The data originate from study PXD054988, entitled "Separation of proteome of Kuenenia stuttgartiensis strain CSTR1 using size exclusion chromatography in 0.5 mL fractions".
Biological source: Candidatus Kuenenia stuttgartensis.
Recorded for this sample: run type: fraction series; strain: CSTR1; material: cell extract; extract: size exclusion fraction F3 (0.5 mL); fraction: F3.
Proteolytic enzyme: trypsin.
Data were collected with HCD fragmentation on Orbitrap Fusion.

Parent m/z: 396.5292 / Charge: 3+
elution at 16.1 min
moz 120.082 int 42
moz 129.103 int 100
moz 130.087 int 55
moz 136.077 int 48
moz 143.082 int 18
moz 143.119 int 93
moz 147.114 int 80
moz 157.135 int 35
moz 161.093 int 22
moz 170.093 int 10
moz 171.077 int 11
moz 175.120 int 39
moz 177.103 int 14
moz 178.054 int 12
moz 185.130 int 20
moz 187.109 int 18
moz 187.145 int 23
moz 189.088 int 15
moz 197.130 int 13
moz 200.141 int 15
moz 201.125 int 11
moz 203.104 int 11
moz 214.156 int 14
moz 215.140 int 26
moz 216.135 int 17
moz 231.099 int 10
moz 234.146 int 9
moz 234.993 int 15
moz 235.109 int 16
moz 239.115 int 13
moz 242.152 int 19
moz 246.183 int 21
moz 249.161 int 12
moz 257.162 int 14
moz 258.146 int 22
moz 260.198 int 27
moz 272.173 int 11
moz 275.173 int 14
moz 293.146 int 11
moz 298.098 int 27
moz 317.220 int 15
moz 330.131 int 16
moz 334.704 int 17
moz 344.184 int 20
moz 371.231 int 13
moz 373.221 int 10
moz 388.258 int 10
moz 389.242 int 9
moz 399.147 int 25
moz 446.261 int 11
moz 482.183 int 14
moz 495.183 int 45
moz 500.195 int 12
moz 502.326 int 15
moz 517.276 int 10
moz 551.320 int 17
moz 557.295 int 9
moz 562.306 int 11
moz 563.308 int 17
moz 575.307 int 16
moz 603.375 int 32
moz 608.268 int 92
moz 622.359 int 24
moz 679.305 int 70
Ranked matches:
  TC(cam)HTLEEAVK (99%)
Modified residues: carbamidomethylation on C2; Chemical formula: C49H82N14O18S; Calculated mass: 1186.5652 Da; Precursor mass error: +0.5 ppm; Explained intensity: 23%; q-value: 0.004; Order taken from the database: T1-H3
Explained peaks:
moz 120.082 int 42 ann none
moz 129.103 int 100 ann y1-H2O
moz 130.087 int 55 ann y1-NH3
moz 136.077 int 48 ann none
moz 143.082 int 18 ann none
moz 143.119 int 93 ann none
moz 147.114 int 80 ann y1
moz 157.135 int 35 ann none
moz 161.093 int 22 ann none
moz 170.093 int 10 ann none
moz 171.077 int 11 ann none
moz 175.120 int 39 ann none
moz 177.103 int 14 ann none
moz 178.054 int 12 ann none
moz 185.130 int 20 ann none
moz 187.109 int 18 ann none
moz 187.145 int 23 ann none
moz 189.088 int 15 ann none
moz 197.130 int 13 ann none
moz 200.141 int 15 ann none
moz 201.125 int 11 ann none
moz 203.104 int 11 ann none
moz 214.156 int 14 ann none
moz 215.140 int 26 ann none
moz 216.135 int 17 ann none
moz 231.099 int 10 ann none
moz 234.146 int 9 ann none
moz 234.993 int 15 ann none
moz 235.109 int 16 ann none
moz 239.115 int 13 ann none
moz 242.152 int 19 ann none
moz 246.183 int 21 ann y2
moz 249.161 int 12 ann none
moz 257.162 int 14 ann none
moz 258.146 int 22 ann none
moz 260.198 int 27 ann none
moz 272.173 int 11 ann none
moz 275.173 int 14 ann none
moz 293.146 int 11 ann none
moz 298.098 int 27 ann none
moz 317.220 int 15 ann y3
moz 330.131 int 16 ann none
moz 334.704 int 17 ann none
moz 344.184 int 20 ann none
moz 371.231 int 13 ann none
moz 373.221 int 10 ann none
moz 388.258 int 10 ann none
moz 389.242 int 9 ann none
moz 399.147 int 25 ann b3
moz 446.261 int 11 ann y4
moz 482.183 int 14 ann b4-H2O
moz 495.183 int 45 ann none
moz 500.195 int 12 ann b4
moz 502.326 int 15 ann none
moz 517.276 int 10 ann none
moz 551.320 int 17 ann none
moz 557.295 int 9 ann y5-H2O
moz 562.306 int 11 ann none
moz 563.308 int 17 ann none
moz 575.307 int 16 ann y5
moz 603.375 int 32 ann none
moz 608.268 int 92 ann none
moz 622.359 int 24 ann none
moz 679.305 int 70 ann none